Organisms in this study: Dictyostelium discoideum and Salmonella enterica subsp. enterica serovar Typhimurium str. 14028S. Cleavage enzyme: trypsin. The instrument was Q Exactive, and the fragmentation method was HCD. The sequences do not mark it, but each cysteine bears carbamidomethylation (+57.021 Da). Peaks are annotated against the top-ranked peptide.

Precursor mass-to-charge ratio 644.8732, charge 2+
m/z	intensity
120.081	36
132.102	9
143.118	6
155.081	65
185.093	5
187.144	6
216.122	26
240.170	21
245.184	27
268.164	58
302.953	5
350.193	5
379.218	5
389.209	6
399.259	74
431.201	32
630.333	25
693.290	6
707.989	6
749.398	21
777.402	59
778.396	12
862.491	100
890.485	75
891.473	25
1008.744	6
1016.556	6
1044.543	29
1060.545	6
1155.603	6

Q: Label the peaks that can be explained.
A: 120.081 immonium F; 132.102 y(1); 155.081 int PG; 245.184 y(2); 268.164 int IPG; 389.209 b(6)^2+; 399.259 y(4); 630.333 b(5); 777.402 b(6); 862.491 a(7); 890.485 b(7)

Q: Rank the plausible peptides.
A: RVPYNFIPGLI - 0.99

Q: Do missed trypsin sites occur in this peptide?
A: Number missed: 1, directly after R1.

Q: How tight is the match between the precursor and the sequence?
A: Since the calculated m/z is 644.8742, the error works out to -1.6 ppm.